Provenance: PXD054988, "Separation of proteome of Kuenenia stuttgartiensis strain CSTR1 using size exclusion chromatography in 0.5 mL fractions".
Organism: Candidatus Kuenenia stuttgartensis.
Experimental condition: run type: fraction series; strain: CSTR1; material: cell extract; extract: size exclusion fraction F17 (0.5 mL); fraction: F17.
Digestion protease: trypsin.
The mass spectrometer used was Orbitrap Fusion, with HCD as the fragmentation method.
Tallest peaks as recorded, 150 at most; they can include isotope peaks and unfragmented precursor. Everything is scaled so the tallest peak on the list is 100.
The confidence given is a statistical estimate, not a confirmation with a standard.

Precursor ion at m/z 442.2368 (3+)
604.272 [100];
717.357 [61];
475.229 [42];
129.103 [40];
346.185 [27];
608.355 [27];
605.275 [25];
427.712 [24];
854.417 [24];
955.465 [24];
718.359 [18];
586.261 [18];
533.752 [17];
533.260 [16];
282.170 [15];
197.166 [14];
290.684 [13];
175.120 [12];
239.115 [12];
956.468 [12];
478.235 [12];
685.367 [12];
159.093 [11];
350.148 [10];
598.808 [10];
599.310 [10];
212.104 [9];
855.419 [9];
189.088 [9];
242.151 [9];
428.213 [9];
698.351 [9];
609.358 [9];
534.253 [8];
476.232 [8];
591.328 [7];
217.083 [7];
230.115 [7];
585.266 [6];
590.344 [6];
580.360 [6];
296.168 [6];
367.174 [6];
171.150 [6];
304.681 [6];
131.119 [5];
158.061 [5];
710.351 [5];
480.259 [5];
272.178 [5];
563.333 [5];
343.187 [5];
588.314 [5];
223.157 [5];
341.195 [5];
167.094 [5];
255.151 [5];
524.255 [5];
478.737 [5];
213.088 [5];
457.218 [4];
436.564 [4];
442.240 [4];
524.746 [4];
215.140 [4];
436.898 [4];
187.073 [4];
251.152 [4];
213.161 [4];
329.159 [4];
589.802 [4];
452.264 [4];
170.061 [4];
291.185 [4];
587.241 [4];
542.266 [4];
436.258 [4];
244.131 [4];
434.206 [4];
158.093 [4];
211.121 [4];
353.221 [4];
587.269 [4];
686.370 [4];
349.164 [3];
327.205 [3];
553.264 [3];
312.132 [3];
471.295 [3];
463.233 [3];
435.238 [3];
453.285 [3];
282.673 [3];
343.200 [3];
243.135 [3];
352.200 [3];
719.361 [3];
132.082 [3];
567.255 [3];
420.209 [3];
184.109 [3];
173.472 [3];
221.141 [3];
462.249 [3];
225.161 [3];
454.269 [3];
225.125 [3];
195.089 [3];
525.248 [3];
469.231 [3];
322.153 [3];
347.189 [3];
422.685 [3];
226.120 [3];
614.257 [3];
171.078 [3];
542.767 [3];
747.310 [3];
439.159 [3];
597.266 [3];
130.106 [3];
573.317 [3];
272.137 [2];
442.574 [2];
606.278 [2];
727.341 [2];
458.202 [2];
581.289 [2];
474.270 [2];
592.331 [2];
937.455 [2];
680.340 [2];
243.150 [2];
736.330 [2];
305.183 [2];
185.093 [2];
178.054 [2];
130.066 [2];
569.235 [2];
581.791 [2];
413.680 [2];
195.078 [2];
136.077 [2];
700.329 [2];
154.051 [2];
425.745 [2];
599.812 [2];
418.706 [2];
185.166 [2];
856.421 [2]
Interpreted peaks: 175.120 -> y1 +R; 346.185 -> y3 +GN; 475.229 -> y4 +E; 604.272 -> y5 +E; 717.357 -> y6 +I; 854.417 -> y7 +H; 427.712 -> y7++; 955.465 -> y8 +T; 478.235 -> y8++; 542.266 -> y9++ +Q; 598.808 -> y10++ +I; 471.295 -> b4; 608.355 -> b5 +H; 304.681 -> b5++; 425.745 -> b7++ +IE; 158.093 -> y1-NH3; 272.137 -> y2-NH3; 329.159 -> y3-NH3; 457.218 -> y4-H2O; 458.202 -> y4-NH3; 586.261 -> y5-H2O; 587.241 -> y5-NH3; 700.329 -> y6-NH3; 418.706 -> y7-H2O++; 937.455 -> y8-H2O; 469.231 -> y8-H2O++; 533.260 -> y9-H2O++; 533.752 -> y9-NH3++; 589.802 -> y10-H2O++; 225.161 -> b2-NH3; 353.221 -> b3-NH3; 453.285 -> b4-H2O; 454.269 -> b4-NH3; 590.344 -> b5-H2O; 591.328 -> b5-NH3; 296.168 -> b5-NH3++; 580.360 -> a5; 436.564 -> precursor-NH3+++; 442.240 -> precursor+++; 187.073 -> int EG; 211.121 -> int TH-CO; 212.104 -> int QT-H2O; 215.140 -> int IE-CO; 223.157 -> int HI-CO; 225.125 -> int IE-H2O; 230.115 -> int QT; 239.115 -> int TH; 242.151 -> int IQ; 243.135 -> int IE; 251.152 -> int HI; 343.200 -> int IQT; 349.164 -> int QTH-H2O; 352.200 -> int THI; 367.174 -> int QTH; 480.259 -> int IQTH; 305.183 -> b5++ isotope; 347.189 -> y3 isotope; 428.213 -> y7++ isotope; 436.898 -> precursor-NH3+++ isotope; 442.574 -> precursor+++ isotope; 476.232 -> y4 isotope; 478.737 -> y8++ isotope; 534.253 -> y9-NH3++ isotope; 542.767 -> y9++ isotope; 587.269 -> y5-H2O isotope; 592.331 -> b5-NH3 isotope; 599.310 -> y10++ isotope; 599.812 -> y10++ 2nd isotope; 605.275 -> y5 isotope; 606.278 -> y5 2nd isotope; 609.358 -> b5 isotope; 718.359 -> y6 isotope; 719.361 -> y6 2nd isotope; 855.419 -> y7 isotope; 856.421 -> y7 2nd isotope; 956.468 -> y8 isotope
Possible peptides:
- KIQTHIEEGNR | 0.99
Mods: none; Elemental formula: C55H93N19O19; Calculated mass: 1323.6895 Da; Share of listed intensity explained: 68%; Backbone bonds with an ion: 9 of 10; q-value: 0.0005; Order not fixed by the main ion series: G9-N10